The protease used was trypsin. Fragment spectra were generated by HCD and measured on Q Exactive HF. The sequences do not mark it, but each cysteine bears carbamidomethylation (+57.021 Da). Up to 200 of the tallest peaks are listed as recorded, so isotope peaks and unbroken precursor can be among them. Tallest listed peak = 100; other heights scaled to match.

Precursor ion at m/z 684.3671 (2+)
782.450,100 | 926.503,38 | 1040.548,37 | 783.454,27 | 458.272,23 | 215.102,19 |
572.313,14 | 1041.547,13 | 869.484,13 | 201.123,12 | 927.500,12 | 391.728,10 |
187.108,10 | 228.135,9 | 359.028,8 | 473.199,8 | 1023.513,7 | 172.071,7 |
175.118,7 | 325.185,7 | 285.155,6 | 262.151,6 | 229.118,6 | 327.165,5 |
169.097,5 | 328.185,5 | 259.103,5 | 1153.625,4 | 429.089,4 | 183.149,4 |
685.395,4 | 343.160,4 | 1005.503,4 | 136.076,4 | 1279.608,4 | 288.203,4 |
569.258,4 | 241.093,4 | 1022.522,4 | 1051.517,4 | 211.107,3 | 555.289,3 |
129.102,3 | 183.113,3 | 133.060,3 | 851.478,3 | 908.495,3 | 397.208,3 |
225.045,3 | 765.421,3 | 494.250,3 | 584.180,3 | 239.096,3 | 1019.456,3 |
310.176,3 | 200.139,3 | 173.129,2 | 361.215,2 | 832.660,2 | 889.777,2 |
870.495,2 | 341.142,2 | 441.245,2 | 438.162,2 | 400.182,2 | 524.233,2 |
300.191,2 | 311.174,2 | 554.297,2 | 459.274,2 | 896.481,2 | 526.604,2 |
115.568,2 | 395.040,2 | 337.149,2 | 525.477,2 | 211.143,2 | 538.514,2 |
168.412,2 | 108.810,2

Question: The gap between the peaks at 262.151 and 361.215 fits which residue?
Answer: The gap is 99.064, which matches valine (V), residue mass 99.068.

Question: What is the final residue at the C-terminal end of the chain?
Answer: Arginine, symbol R.

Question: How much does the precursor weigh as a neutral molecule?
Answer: 1366.720 Da [(m/z − 1.00728) × 2].

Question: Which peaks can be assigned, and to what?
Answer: 175.118: y(1), 262.151: y(2), 361.215: y(3), 458.272: y(4), 572.313: y(5), 782.450: y(7), 391.728: y(7)^2, 869.484: y(8), 926.503: y(9), 1040.548: y(10), 1153.625: y(11), 215.102: b(2), 328.185: b(3), 441.245: y(4)-NH3, 554.297: y(5)-H2O, 555.289: y(5)-NH3, 765.421: y(7)-NH3, 851.478: y(8)-H2O, 908.495: y(9)-H2O, 1023.513: y(10)-NH3, 310.176: b(3)-H2O, 569.258: b(6)-NH3, 187.108: a(2), 300.191: a(3), 172.071: internal NG, 183.149: internal PI-CO, 200.139: internal IN-CO, 201.123: internal DI-CO, 211.143: internal PI, 228.135: internal IN, 229.118: internal DI, 241.093: internal NGS-H2O, 259.103: internal NGS, 285.155: internal ING, 325.185: internal PIN, 343.160: internal DIN, 400.182: internal DING, 459.274: y(4)+i, 783.454: y(7)+i, 870.495: y(8)+i, 927.500: y(9)+i, 1041.547: y(10)+i

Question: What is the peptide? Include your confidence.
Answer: VDINGSPINPVSR
Est. probability: 99%
Other candidates: none close